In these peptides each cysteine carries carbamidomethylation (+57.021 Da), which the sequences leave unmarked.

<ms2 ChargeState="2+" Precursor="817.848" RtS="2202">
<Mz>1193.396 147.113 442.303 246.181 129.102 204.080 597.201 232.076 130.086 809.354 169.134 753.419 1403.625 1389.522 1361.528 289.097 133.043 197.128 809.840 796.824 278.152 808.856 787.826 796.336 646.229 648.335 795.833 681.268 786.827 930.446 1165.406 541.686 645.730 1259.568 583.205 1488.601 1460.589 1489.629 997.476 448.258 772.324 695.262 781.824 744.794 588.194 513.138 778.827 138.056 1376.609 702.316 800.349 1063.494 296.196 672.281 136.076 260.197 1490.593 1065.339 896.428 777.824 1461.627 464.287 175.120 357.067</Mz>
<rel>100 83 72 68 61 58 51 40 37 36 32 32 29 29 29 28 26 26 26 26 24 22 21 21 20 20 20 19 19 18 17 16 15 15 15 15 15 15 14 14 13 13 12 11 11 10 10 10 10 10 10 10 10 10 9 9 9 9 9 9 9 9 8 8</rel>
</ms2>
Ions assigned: 147.113 is y1+, 246.181 is y2+, 442.303 is y4+, 1259.568 is y11+, 1403.625 is y13+, 702.316 is y13++, 232.076 is b2+, 289.097 is b3+, 513.138 is b5+, 1065.339 is b10+, 1193.396 is b11+, 1389.522 is b13+, 1488.601 is b14+, 129.102 is y1-H2O+, 130.086 is y1-NH3+, 133.043 is a1+, 204.080 is a2+, 1165.406 is a11+, 1361.528 is a13+, 1460.589 is a14+, 169.134 is internal PV-CO, 197.128 is internal PV, 296.196 is internal PVV
Leading candidate: CAGSDFTSCGQPVVK plus a sodium ion in place of a proton (+21.982 Da), site not determined
Posterior probability: 0.90
Source protein: Biotinidase (A0A8C4ELY3)
Protein positions: 450-464

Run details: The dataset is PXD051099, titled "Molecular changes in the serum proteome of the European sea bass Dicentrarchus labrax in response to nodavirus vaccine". The biological source of the sample is Dicentrarchus labrax. The sample: material: blood serum. Enzyme: trypsin. Instrument | Orbitrap Exploris 480.